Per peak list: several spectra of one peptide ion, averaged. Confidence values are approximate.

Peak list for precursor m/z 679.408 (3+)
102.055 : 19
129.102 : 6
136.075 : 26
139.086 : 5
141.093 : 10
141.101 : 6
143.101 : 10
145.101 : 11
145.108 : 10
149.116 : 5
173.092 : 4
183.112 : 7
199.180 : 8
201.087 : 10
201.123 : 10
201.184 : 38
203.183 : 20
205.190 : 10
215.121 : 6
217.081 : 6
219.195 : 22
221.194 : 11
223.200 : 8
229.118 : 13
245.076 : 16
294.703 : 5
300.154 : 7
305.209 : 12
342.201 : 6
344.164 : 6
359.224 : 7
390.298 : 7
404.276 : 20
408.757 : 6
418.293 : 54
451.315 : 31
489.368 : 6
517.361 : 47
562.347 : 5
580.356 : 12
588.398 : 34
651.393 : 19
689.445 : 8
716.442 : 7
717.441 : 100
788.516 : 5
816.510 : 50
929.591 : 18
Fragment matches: 451.32 -> y1, 580.36 -> y2, 651.39 -> y3, 418.29 -> b1, 517.36 -> b2, 588.40 -> b3, 717.44 -> b4, 816.51 -> b5, 929.59 -> b6, 562.35 -> y2-H2O, 390.30 -> a1, 489.37 -> a2, 689.45 -> a4, 788.52 -> a5, 173.09 -> internal-AE-CO, 201.09 -> internal-AE, 201.12 -> internal-EV-CO, 217.08 -> internal-DE-CO, 229.12 -> internal-EV, 245.08 -> internal-DE, 300.15 -> internal-VAE, 342.20 -> internal-EVL, 102.06 -> imm(E), 305.21 -> tag ion
Interpretation: [+304.2054]-LVAEVLLDEVAEK[+304.2054]
Assignment confidence: 99%
Theoretical neutral mass: 2035.2026 Da
Backbone bonds with an ion: 9 of 12
From protein: Protein DJ-1 homolog A (DJ1A, Q9FPF0)
Taxon: Arabidopsis thaliana
Order not shown by the fragments: L7-V10

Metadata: Sample organism: Arabidopsis thaliana. Fragmentation method: HCD.